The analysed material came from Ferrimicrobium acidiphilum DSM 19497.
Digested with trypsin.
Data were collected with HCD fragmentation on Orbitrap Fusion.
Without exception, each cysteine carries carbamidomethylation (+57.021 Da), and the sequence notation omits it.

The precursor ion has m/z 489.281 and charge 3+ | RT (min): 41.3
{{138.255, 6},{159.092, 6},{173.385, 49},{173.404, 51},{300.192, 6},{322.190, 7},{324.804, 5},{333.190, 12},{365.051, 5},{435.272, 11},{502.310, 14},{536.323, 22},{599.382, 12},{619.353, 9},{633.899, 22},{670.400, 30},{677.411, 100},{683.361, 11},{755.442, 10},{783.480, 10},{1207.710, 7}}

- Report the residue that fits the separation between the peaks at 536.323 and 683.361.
  For a gap of 147.038, the match is methionine (M) with oxidation, with residue mass 147.035.

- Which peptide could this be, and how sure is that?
  1. KM[Oxidation]LLPALM[Oxidation]TLFR - 99%

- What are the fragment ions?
  322.190: y2, 435.272: y3, 502.310: b4, 536.323: y4, 670.400: b6, 683.361: y5, 783.480: b7

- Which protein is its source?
  Glucose-6-phosphate 1-dehydrogenase (zwf1, A0A0D8FXE6), residues 18 to 29.

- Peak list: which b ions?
  b4, b6 and b7.

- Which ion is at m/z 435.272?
  The peak at m/z 435.272 is y3: the last 3 residues (LFR), charge 1+.

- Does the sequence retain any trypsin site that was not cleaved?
  1 left uncut: after K1.